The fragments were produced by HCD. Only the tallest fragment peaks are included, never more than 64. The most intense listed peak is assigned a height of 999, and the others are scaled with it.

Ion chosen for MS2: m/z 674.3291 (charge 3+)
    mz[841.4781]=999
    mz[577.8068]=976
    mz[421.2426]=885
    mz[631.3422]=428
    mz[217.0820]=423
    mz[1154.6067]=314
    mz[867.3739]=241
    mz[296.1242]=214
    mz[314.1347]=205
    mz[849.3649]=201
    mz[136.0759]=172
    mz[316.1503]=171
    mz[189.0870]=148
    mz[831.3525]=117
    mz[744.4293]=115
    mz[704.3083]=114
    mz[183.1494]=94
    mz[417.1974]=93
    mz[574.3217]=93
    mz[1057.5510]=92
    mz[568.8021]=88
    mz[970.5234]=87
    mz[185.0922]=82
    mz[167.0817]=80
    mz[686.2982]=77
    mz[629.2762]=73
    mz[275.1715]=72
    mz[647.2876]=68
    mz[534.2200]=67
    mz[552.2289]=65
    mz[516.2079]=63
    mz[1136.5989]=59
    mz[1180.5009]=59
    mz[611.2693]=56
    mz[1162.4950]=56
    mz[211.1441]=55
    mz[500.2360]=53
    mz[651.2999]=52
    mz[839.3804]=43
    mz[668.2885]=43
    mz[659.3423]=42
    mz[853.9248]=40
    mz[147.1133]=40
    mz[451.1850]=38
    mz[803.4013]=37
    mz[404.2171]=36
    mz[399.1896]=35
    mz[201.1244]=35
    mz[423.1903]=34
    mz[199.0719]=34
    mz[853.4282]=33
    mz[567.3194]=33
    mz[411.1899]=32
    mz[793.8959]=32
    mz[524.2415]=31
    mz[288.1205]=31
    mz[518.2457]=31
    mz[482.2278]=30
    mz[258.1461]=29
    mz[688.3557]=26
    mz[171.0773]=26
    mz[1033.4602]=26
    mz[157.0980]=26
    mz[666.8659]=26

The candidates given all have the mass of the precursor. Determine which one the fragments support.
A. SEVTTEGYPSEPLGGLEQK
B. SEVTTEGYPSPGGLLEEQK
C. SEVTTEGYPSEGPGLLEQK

Answer: A

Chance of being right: 99%
Fragment ions: imm. Y 136.08, y1 147.11, int(PS-CO) 157.10, int(PS-H2O) 167.08, int(PL-CO) 183.15, int(PS) 185.09, a2 189.09, b2-H2O 199.07, int(VT) 201.12, int(PL) 211.14, b2 217.08, y2-NH3 258.15, y2 275.17, int(TEG) 288.12, int(PSE-H2O) 296.12, int(PSE) 314.13, b3 316.15, b4-H2O 399.19, y3 404.22, int(PSEP) 411.19, b4 417.20, y8²⁺ 421.24, int(TEGY) 451.19, b5-H2O 500.24, b5 518.25, y11-H2O²⁺ 568.80, y5 574.32, y11²⁺ 577.81, b6-H2O 629.28, y6 631.34, b6 647.29, y12²⁺ 659.34, b7-H2O 686.30, b7 704.31, y7 744.43, y15-H2O²⁺ 793.90, a8 839.38, y8 841.48, b8-H2O 849.36, b8 867.37, y9 970.52, y10 1057.55, y11-H2O 1136.60, y11 1154.61, b11-H2O 1162.50, b11 1180.50